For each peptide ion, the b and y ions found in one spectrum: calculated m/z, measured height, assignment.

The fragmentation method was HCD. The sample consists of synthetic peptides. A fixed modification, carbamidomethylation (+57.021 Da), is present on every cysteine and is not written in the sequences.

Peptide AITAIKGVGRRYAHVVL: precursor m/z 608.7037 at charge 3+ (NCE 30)
mz = 132.102; abundance = 5; annotation = y1
mz = 185.128; abundance = 16; annotation = b2
mz = 231.170; abundance = 5; annotation = y2
mz = 286.176; abundance = 6; annotation = b3
mz = 357.213; abundance = 3; annotation = b4
mz = 585.349; abundance = 6; annotation = y10²⁺
mz = 613.859; abundance = 8; annotation = y11²⁺
mz = 677.907; abundance = 14; annotation = y12²⁺
mz = 701.398; abundance = 2; annotation = y6
mz = 734.449; abundance = 14; annotation = y13²⁺
mz = 747.936; abundance = 12; annotation = b14²⁺
mz = 769.968; abundance = 24; annotation = y14²⁺
mz = 797.470; abundance = 12; annotation = b15²⁺
mz = 811.504; abundance = 3; annotation = b9
mz = 820.491; abundance = 100; annotation = y15²⁺
mz = 847.005; abundance = 2; annotation = b16²⁺
mz = 877.033; abundance = 2; annotation = y16²⁺

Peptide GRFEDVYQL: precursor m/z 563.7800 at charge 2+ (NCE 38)
mz = 132.102; abundance = 8; annotation = y1
mz = 214.130; abundance = 2; annotation = b2
mz = 260.160; abundance = 2; annotation = y2
mz = 490.241; abundance = 5; annotation = b4
mz = 605.268; abundance = 100; annotation = b5
mz = 704.336; abundance = 38; annotation = b6
mz = 867.400; abundance = 12; annotation = b7
mz = 995.458; abundance = 2; annotation = b8

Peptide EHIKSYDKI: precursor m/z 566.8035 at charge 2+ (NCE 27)
mz = 260.197; abundance = 27; annotation = y2
mz = 267.109; abundance = 62; annotation = b2
mz = 375.224; abundance = 5; annotation = y3
mz = 380.193; abundance = 30; annotation = b3
mz = 501.256; abundance = 100; annotation = b8²⁺
mz = 502.282; abundance = 25; annotation = y8²⁺
mz = 538.287; abundance = 6; annotation = y4
mz = 625.319; abundance = 24; annotation = y5
mz = 753.414; abundance = 38; annotation = y6
mz = 866.498; abundance = 52; annotation = y7
mz = 873.410; abundance = 29; annotation = b7
mz = 1001.505; abundance = 9; annotation = b8

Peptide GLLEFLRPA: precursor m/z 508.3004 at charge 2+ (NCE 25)
mz = 171.113; abundance = 29; annotation = b2
mz = 187.108; abundance = 43; annotation = y2
mz = 284.197; abundance = 33; annotation = b3
mz = 302.184; abundance = 2; annotation = y5²⁺
mz = 343.209; abundance = 27; annotation = y3
mz = 413.239; abundance = 14; annotation = b4
mz = 415.250; abundance = 5; annotation = b7²⁺
mz = 423.248; abundance = 34; annotation = y7²⁺
mz = 456.293; abundance = 39; annotation = y4
mz = 560.308; abundance = 7; annotation = b5
mz = 603.361; abundance = 100; annotation = y5
mz = 673.392; abundance = 3; annotation = b6
mz = 732.404; abundance = 88; annotation = y6
mz = 829.493; abundance = 33; annotation = b7
mz = 845.488; abundance = 34; annotation = y7

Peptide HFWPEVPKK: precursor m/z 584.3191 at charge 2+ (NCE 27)
mz = 147.113; abundance = 16; annotation = y1
mz = 275.208; abundance = 5; annotation = y2
mz = 285.135; abundance = 100; annotation = b2
mz = 349.216; abundance = 1; annotation = y6²⁺
mz = 372.261; abundance = 55; annotation = y3
mz = 471.214; abundance = 41; annotation = b3
mz = 471.329; abundance = 14; annotation = y4
mz = 515.790; abundance = 4; annotation = y8²⁺
mz = 600.372; abundance = 2; annotation = y5
mz = 697.309; abundance = 11; annotation = b5
mz = 697.424; abundance = 52; annotation = y6
mz = 796.378; abundance = 40; annotation = b6
mz = 883.504; abundance = 81; annotation = y7
mz = 893.430; abundance = 2; annotation = b7
mz = 1021.525; abundance = 6; annotation = b8
mz = 1030.572; abundance = 30; annotation = y8

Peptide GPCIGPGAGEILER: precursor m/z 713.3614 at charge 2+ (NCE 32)
mz = 155.081; abundance = 13; annotation = b2
mz = 175.119; abundance = 10; annotation = y1
mz = 304.162; abundance = 3; annotation = y2
mz = 315.112; abundance = 99; annotation = b3
mz = 417.246; abundance = 4; annotation = y3
mz = 428.196; abundance = 9; annotation = b4
mz = 471.256; abundance = 5; annotation = y9²⁺
mz = 485.218; abundance = 7; annotation = b5
mz = 499.767; abundance = 2; annotation = y10²⁺
mz = 530.330; abundance = 6; annotation = y4
mz = 659.372; abundance = 2; annotation = y5
mz = 684.851; abundance = 3; annotation = y13²⁺
mz = 710.329; abundance = 1; annotation = b8
mz = 716.394; abundance = 12; annotation = y6
mz = 787.431; abundance = 5; annotation = y7
mz = 844.452; abundance = 6; annotation = y8
mz = 941.505; abundance = 60; annotation = y9
mz = 998.527; abundance = 100; annotation = y10
mz = 1111.611; abundance = 22; annotation = y11
mz = 1271.641; abundance = 8; annotation = y12

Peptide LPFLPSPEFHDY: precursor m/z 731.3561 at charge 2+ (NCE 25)
mz = 211.144; abundance = 17; annotation = b2
mz = 297.108; abundance = 2; annotation = y2
mz = 358.213; abundance = 85; annotation = b3
mz = 434.167; abundance = 9; annotation = y3
mz = 471.297; abundance = 51; annotation = b4
mz = 496.211; abundance = 14; annotation = y8²⁺
mz = 552.753; abundance = 5; annotation = y9²⁺
mz = 568.349; abundance = 2; annotation = b5
mz = 581.235; abundance = 6; annotation = y4
mz = 583.306; abundance = 10; annotation = b10²⁺
mz = 626.288; abundance = 2; annotation = y10²⁺
mz = 640.819; abundance = 17; annotation = b11²⁺
mz = 655.381; abundance = 3; annotation = b6
mz = 674.814; abundance = 39; annotation = y11²⁺
mz = 807.331; abundance = 13; annotation = y6
mz = 881.477; abundance = 3; annotation = b8
mz = 894.363; abundance = 5; annotation = y7
mz = 991.416; abundance = 100; annotation = y8
mz = 1028.545; abundance = 4; annotation = b9
mz = 1104.500; abundance = 11; annotation = y9
mz = 1165.604; abundance = 1; annotation = b10
mz = 1251.568; abundance = 11; annotation = y10
mz = 1348.621; abundance = 1; annotation = y11

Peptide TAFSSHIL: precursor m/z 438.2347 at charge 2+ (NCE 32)
mz = 132.102; abundance = 4; annotation = y1
mz = 173.092; abundance = 100; annotation = b2
mz = 245.186; abundance = 7; annotation = y2
mz = 316.145; abundance = 3; annotation = b6²⁺
mz = 320.160; abundance = 5; annotation = b3
mz = 352.192; abundance = 6; annotation = y6²⁺
mz = 382.245; abundance = 38; annotation = y3
mz = 469.277; abundance = 23; annotation = y4
mz = 556.309; abundance = 52; annotation = y5
mz = 631.283; abundance = 4; annotation = b6
mz = 703.377; abundance = 63; annotation = y6
mz = 774.414; abundance = 11; annotation = y7

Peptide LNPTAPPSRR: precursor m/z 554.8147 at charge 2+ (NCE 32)
mz = 175.119; abundance = 12; annotation = y1
mz = 228.134; abundance = 15; annotation = b2
mz = 306.682; abundance = 9; annotation = y5²⁺
mz = 342.201; abundance = 4; annotation = y6²⁺
mz = 392.725; abundance = 1; annotation = y7²⁺
mz = 426.235; abundance = 1; annotation = b4
mz = 441.251; abundance = 100; annotation = y8²⁺
mz = 497.272; abundance = 2; annotation = b5
mz = 498.273; abundance = 18; annotation = y9²⁺
mz = 515.305; abundance = 3; annotation = y4
mz = 612.358; abundance = 29; annotation = y5
mz = 683.395; abundance = 7; annotation = y6
mz = 784.442; abundance = 4; annotation = y7
mz = 881.495; abundance = 14; annotation = y8
mz = 934.510; abundance = 3; annotation = b9

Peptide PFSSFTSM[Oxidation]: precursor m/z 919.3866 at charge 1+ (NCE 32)
mz = 166.053; abundance = 50; annotation = y1
mz = 245.128; abundance = 92; annotation = b2
mz = 253.085; abundance = 75; annotation = y2
mz = 332.160; abundance = 100; annotation = b3
mz = 354.133; abundance = 44; annotation = y3
mz = 419.193; abundance = 57; annotation = b4
mz = 501.201; abundance = 18; annotation = y4
mz = 566.261; abundance = 32; annotation = b5
mz = 588.233; abundance = 8; annotation = y5
mz = 667.309; abundance = 18; annotation = b6
mz = 675.265; abundance = 6; annotation = y6
mz = 754.341; abundance = 8; annotation = b7

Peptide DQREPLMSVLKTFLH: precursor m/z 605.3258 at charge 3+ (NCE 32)
mz = 156.077; abundance = 100; annotation = y1
mz = 269.161; abundance = 11; annotation = y2
mz = 313.648; abundance = 10; annotation = b5²⁺
mz = 323.190; abundance = 8; annotation = y5²⁺
mz = 370.190; abundance = 10; annotation = b6²⁺
mz = 379.732; abundance = 8; annotation = y6²⁺
mz = 429.266; abundance = 8; annotation = y7²⁺
mz = 479.227; abundance = 6; annotation = b8²⁺
mz = 517.277; abundance = 21; annotation = y4
mz = 529.237; abundance = 11; annotation = b4
mz = 645.372; abundance = 29; annotation = y5
mz = 699.874; abundance = 8; annotation = b12²⁺
mz = 739.373; abundance = 30; annotation = b6
mz = 758.456; abundance = 25; annotation = y6
mz = 773.408; abundance = 8; annotation = b13²⁺
mz = 870.414; abundance = 11; annotation = b7
mz = 944.556; abundance = 16; annotation = y8
mz = 957.446; abundance = 22; annotation = b8
mz = 1056.514; abundance = 17; annotation = b9
mz = 1169.598; abundance = 13; annotation = b10

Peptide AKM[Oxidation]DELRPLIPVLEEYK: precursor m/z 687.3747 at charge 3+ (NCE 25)
mz = 200.139; abundance = 33; annotation = b2
mz = 310.176; abundance = 33; annotation = y2
mz = 439.237; abundance = 33; annotation = y7²⁺
mz = 592.329; abundance = 50; annotation = b10²⁺
mz = 735.440; abundance = 33; annotation = y12²⁺
mz = 857.475; abundance = 33; annotation = y14²⁺
mz = 875.974; abundance = 33; annotation = b15²⁺
mz = 877.467; abundance = 50; annotation = y7
mz = 930.992; abundance = 100; annotation = y15²⁺